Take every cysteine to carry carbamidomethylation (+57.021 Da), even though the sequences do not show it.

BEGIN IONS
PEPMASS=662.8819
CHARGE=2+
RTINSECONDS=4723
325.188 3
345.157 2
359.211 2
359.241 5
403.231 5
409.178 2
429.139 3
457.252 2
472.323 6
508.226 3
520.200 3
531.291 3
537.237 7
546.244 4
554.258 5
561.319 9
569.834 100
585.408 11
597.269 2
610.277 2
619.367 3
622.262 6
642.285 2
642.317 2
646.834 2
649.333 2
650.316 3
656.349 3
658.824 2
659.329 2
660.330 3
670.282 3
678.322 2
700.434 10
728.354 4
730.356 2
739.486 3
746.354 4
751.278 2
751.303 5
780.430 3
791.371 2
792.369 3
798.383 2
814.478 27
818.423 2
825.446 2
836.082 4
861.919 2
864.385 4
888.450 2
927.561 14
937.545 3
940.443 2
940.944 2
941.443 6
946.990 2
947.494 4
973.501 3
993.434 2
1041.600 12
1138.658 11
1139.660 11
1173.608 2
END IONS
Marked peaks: 569.834 y10++ | 814.478 y7 | 927.561 y8 | 1041.600 y9 | 585.408 y5 | 1139.660 y10 isotope | 1138.658 y10 | 700.434 y6 | 561.319 y10-NH3++ | 472.323 y4 | 359.241 y3 | 554.258 PNIND internal | 619.367 y11++ | 325.188 PNI internal
Likeliest peptide: SVPNINDILALR [high]
Elemental formula: C58H101N17O18
Calculated mass: 1323.7510 Da
Precursor mass error: -1.4 ppm

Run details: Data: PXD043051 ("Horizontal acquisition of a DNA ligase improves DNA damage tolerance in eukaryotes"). Sample source (organism): Adineta vaga. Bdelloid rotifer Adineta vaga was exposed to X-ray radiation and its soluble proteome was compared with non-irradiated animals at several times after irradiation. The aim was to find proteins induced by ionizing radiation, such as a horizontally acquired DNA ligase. Sample details: material: whole animal soluble protein extract. Digestion enzyme: trypsin. Acquisition was done on timsTOF Pro.